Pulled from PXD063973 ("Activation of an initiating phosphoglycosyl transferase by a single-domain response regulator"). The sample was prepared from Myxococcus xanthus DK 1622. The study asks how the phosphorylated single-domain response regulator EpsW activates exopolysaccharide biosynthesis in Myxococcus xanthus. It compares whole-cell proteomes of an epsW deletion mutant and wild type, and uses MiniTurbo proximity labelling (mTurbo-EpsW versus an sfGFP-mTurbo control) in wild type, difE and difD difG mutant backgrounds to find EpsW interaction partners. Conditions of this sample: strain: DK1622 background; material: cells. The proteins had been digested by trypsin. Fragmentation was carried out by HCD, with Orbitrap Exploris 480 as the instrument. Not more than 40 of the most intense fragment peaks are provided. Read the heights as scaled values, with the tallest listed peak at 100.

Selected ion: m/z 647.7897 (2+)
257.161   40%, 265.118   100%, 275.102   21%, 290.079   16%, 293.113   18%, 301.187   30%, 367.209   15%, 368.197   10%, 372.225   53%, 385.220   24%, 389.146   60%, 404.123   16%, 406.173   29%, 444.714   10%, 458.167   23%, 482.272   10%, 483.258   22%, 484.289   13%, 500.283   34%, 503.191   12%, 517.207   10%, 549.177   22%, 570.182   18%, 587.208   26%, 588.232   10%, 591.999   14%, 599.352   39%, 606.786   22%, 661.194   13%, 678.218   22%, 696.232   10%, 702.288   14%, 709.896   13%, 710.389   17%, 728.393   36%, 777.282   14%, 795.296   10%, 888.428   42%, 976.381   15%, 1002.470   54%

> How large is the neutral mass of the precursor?
M = (m/z − 1.00728) × 2 = 1293.565 Da.

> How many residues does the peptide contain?
It has 11 residues.

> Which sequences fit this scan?
EYNC(cam)EVQAGKP [0.99]

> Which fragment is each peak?
265.118 a2, 389.146 b3-18, 1002.470 y9, 372.225 y4, 888.428 y8, 257.161 int. AGK, 599.352 y6, 728.393 y7, 500.283 y5, 301.187 y3, 385.220 int. QAGK, 483.258 y5-17, 549.177 b4-18, 678.218 b5-18, 275.102 b2-18, 293.113 b2, 710.389 y7-18, 404.123 int. NC(cam)E, 290.079 int. C(cam)E, 976.381 b8-18, 777.282 b6-18, 503.191 int. NC(cam)EV, 696.232 b5, 444.714 y8^2, 517.207 int. C(cam)EVQ, 795.296 b6